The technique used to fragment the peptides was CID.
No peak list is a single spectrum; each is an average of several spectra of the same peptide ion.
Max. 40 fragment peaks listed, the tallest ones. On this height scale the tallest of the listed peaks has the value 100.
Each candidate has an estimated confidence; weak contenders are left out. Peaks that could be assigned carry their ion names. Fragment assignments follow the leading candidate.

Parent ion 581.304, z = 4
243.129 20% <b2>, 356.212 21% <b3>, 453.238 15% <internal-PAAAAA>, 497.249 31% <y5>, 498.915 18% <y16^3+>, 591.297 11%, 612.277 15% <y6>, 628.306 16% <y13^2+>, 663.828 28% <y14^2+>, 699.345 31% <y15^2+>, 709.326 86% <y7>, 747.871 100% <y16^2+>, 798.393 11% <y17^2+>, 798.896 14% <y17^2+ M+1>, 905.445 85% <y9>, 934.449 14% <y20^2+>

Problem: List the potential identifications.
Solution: IEIVGTNTPAAAAAHPVPN(+0.98)GGHAR - 0.99

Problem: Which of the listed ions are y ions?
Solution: y5, y6, y7, y9, y13, y14, y15, y16, y17 and y20.

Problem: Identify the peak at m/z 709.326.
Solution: Peak m/z 709.326 -> y7: the last 7 residues (PNGGHAR), charge 1+.

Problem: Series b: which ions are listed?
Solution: b2 and b3.